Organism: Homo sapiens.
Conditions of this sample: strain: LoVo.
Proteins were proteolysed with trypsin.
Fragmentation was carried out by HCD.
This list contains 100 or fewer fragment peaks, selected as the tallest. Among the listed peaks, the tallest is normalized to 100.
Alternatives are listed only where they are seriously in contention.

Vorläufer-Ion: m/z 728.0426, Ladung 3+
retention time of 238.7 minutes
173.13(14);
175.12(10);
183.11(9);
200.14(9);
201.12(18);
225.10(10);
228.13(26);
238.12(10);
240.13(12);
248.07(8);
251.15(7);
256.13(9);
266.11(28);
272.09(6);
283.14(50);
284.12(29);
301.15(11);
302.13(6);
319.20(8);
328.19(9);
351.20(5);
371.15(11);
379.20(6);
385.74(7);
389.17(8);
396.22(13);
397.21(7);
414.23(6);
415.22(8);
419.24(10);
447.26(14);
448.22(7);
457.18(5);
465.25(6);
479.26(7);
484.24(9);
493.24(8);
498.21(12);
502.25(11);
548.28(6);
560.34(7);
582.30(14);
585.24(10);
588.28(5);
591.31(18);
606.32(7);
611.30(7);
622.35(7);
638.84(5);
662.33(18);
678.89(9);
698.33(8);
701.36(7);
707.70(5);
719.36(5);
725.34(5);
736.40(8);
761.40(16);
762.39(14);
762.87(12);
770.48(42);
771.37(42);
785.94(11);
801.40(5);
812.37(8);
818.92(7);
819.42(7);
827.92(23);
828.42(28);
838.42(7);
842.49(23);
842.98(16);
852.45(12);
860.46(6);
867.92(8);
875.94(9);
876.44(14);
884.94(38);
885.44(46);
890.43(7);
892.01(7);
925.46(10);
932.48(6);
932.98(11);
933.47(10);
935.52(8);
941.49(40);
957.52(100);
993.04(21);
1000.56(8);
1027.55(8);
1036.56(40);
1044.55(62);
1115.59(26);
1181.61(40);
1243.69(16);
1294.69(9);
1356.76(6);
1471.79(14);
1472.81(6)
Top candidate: [+43.0058]-EKLNLSC[+57.0215]IHSPVVNELMR
Conf.: 0.99
Modified residues: carbamylation on the N-terminus and carbamidomethylation on C7 | Elemental formula: C92H156N28O29S2 | Theoretical neutral mass: 2181.1034 Da | Share of listed intensity explained: 58% | Bond coverage: 14 of 17 | Protein: Nucleolar protein 58 (NOP58, Q9Y2X3) | Organism: Homo sapiens
Peak annotations: y8 (957.52) | y9 (1044.55) | b2-H2O (283.14) | y15²⁺ isotope (885.44) | y13²⁺ (771.37) | y10 (1181.61) | y16²⁺ (941.49) | y15²⁺ (884.94) | b2-NH3 (284.12) | y14²⁺ isotope (828.42) | internal LN (228.13) | y14²⁺ (827.92) | y10²⁺ (591.31) | y5 (662.33) | internal LS (201.12) | y6 (761.40) | y10-H2O²⁺ (582.30) | y15-NH3²⁺ (876.44) | internal LS-CO (173.13) | b3-H2O (396.22) | y13-NH3²⁺ (762.87) | internal SC[+57.0215]IH (498.21) | y16-NH3²⁺ (932.98) | b2 (301.15) | y1 (175.12) | internal HS (225.10) | y3 (419.24) | internal LN-CO (200.14) | b4-NH3²⁺ (256.13) | y11 (1294.69) | y15-H2O²⁺ (875.94) | internal LS-H2O (183.11) | internal SC[+57.0215] (248.07) | y14-H2O²⁺ (818.92) | y14-NH3²⁺ (819.42) | b3-NH3 (397.21) | internal IH (251.15) | y8²⁺ (479.26) | y16-H2O²⁺ (932.48) | y4 (548.28) | b3 (414.23) | y7 (860.46) | y11-H2O²⁺ (638.84)